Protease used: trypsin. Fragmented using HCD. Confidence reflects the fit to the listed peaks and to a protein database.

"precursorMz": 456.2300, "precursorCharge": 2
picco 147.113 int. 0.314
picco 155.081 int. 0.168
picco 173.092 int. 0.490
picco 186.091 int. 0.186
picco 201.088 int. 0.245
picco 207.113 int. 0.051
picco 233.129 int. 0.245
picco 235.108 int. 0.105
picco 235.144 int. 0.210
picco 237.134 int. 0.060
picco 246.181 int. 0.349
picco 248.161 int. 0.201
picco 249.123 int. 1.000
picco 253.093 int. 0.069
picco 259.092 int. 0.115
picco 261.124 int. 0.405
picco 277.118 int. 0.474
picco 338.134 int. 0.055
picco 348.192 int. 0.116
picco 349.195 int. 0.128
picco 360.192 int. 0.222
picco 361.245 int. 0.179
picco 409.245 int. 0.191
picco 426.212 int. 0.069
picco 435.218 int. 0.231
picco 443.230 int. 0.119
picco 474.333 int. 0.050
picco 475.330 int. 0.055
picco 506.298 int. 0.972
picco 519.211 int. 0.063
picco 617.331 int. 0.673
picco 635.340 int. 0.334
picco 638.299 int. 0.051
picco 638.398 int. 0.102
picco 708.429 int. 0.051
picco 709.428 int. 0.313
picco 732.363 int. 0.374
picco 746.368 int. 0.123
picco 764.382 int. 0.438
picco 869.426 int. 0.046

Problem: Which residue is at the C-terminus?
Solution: It is lysine (K).

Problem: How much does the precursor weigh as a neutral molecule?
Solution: The expression (m/z − 1.00728) × 2 evaluates to 910.445 Da.

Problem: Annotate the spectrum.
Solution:
- 147.11: y1
- 246.18: y2
- 409.25: y3
- 506.30: y4
- 635.34: y5
- 764.38: y6
- 277.12: b2
- 617.33: y5-H2O
- 746.37: y6-H2O
- 249.12: a2
- 233.13: internal-PY-CO
- 259.09: internal-EE
- 261.12: internal-PY
- 360.19: internal-PYV
- 519.21: internal-EEPY

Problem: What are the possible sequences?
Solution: FEEPYVK, 0.99

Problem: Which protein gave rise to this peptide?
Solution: Elongation factor 4 (lepA, P60930, Bdellovibrio bacteriovorus), residues 401 to 407.

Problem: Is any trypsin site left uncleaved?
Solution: No.